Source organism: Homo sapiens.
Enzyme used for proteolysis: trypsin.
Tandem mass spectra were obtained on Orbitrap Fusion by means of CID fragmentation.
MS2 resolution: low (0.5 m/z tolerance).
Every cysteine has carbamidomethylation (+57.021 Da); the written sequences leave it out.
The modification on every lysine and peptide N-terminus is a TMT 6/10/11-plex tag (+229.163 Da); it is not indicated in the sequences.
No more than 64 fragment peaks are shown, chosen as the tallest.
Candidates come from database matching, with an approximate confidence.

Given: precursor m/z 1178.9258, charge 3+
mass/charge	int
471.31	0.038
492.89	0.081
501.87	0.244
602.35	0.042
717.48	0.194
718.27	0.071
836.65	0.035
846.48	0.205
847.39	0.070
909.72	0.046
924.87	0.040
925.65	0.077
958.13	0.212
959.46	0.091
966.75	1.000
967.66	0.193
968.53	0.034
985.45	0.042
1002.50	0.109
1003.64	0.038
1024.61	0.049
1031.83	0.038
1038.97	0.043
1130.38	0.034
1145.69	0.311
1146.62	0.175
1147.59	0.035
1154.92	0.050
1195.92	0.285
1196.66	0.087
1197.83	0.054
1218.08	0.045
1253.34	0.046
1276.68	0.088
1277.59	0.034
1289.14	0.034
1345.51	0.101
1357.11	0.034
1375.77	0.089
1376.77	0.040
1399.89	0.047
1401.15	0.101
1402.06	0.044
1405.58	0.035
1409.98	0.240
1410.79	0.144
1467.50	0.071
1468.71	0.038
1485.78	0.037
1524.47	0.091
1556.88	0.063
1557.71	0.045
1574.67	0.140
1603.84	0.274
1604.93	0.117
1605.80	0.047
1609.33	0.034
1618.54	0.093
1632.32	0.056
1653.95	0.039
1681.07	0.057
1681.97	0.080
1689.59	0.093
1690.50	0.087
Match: ASTLDEIADMVLDNMIASGQLDESIRENVR [0.90]
PTMs: only the fixed ones; Formula: C144[13C]4H249N40[15N]O54S2; Theoretical neutral mass: 3533.7545 Da; Backbone bonds with an ion: 12 of 29; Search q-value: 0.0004; Source protein: Sodium bicarbonate cotransporter 3 (SLC4A7, Q9Y6M7); Location: 180-209; Neutral mass: 3533.756 Da; Order taken from the database: A1-L4, L12-D13, M15-D22, E23-V29
Ions assigned:
y8	1002.50
y8++	501.87
y16++	909.72
y17++ +N	966.75
y20++ +VLD	1130.38
y21++ +M	1195.92
y22++ +D	1253.34
y24++ +IA	1345.51
y25++ +E	1409.98
y26++ +D	1467.50
b4	602.35
b5 +D	717.48
b6 +E	846.48
b7 +I	959.46
b9 +AD	1145.69
b10 +M	1276.68
b11 +V	1375.77
b13 +LD	1603.84
b29++	1681.07
y8-NH3	985.45
y13-NH3	1485.78
y14-NH3	1556.88
b3-H2O	471.31
y28++ or b27++	1574.67
b6 iso1	847.39
y8 iso1	1003.64
b9 iso1	1146.62
b10 iso1	1277.59
b11 iso1	1376.77
y14-NH3 iso1	1557.71
b13 iso1	1604.93